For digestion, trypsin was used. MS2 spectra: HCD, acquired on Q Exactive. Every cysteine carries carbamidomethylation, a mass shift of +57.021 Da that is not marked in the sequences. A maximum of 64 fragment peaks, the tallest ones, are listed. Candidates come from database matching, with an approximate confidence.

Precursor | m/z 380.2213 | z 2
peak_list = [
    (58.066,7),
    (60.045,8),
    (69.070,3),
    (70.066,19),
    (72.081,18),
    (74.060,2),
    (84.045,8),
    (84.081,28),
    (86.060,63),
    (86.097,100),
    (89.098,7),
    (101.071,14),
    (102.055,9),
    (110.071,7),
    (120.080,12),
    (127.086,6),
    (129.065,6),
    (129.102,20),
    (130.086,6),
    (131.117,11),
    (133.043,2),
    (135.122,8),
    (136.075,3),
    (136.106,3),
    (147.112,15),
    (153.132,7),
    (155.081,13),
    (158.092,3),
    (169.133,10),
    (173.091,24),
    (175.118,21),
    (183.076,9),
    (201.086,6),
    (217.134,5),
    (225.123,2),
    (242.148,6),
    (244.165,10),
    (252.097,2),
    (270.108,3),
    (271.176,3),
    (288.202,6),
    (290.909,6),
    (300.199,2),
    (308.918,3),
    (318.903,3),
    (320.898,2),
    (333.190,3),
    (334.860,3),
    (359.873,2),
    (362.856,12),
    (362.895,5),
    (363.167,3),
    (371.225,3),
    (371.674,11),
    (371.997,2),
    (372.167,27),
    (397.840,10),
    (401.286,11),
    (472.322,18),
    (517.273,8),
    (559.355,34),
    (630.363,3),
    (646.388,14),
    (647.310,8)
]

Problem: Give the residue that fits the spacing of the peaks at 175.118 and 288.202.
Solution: A gap of 113.084 fits leucine or isoleucine (L/I), residue mass 113.084.

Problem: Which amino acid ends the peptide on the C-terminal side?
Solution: It is arginine (R).

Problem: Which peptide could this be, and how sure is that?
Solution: AESALLR (98%)

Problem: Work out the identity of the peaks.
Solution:
| m/z | ion |
|---|---|
| 60.045 | immonium S |
| 84.045 | immonium E-H2O |
| 86.097 | immonium L/I |
| 102.055 | immonium E |
| 158.092 | y1-NH3 |
| 173.091 | a2 |
| 175.118 | y1 |
| 183.076 | b2-H2O |
| 201.086 | b2 |
| 270.108 | b3-H2O |
| 271.176 | y2-NH3 |
| 288.202 | y2 |
| 401.286 | y3 |
| 472.322 | y4 |
| 559.355 | y5 |

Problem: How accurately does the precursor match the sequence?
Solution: Error in ppm: -0.8 (calculated m/z 380.2216).

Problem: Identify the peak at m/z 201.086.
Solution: The ion observed at m/z 201.086 is b2. It represents the first 2 residues (AE), charge 1+.

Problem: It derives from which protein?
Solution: Coiled-coil and C2 domain-containing protein 2A (Cc2d2a, Q8CFW7), residues 115 to 121.